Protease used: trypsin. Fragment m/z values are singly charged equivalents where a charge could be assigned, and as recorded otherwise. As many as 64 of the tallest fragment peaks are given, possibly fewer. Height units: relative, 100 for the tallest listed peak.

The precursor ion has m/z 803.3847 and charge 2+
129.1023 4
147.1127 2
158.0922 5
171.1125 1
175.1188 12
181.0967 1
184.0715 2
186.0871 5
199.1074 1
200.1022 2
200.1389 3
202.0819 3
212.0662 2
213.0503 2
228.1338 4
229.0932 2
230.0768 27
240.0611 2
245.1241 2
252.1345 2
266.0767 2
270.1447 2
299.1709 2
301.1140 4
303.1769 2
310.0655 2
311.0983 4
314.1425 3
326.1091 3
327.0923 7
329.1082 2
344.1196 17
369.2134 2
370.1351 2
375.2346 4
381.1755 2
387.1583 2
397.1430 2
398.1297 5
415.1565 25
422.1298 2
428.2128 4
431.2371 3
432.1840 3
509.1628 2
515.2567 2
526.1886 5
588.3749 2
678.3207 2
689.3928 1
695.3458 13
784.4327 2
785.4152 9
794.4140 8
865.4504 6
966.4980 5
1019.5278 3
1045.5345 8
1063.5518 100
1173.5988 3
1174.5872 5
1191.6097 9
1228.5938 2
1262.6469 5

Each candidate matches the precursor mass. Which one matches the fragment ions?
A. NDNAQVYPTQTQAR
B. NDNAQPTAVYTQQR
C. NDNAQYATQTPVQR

Result: B, NDNAQPTAVYTQQR. Matches among the b and y ions: 7 for A, 13 for B and 8 for C.

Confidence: near certain
Peak annotations:
* 158.0922 = y1-NH3
* 171.1125 = internal AV
* 175.1188 = y1
* 181.0967 = internal PT-H2O
* 186.0871 = internal NA
* 199.1074 = internal PT
* 200.1022 = internal AQ
* 202.0819 = a2
* 212.0662 = b2-H2O
* 213.0503 = b2-NH3
* 230.0768 = b2
* 252.1345 = internal PTA-H2O
* 270.1447 = internal PTA
* 301.1140 = internal DNA
* 303.1769 = y2
* 326.1091 = b3-H2O
* 327.0923 = b3-NH3
* 344.1196 = b3
* 369.2134 = internal PTAV
* 397.1430 = b4-H2O
* 398.1297 = b4-NH3
* 415.1565 = b4
* 431.2371 = y3
* 515.2567 = y4-NH3
* 526.1886 = b5-NH3
* 678.3207 = y5-NH3
* 695.3458 = y5
* 794.4140 = y6
* 865.4504 = y7
* 966.4980 = y8
* 1045.5345 = y9-H2O
* 1063.5518 = y9
* 1173.5988 = y10-H2O
* 1174.5872 = y10-NH3
* 1191.6097 = y10
* 1262.6469 = y11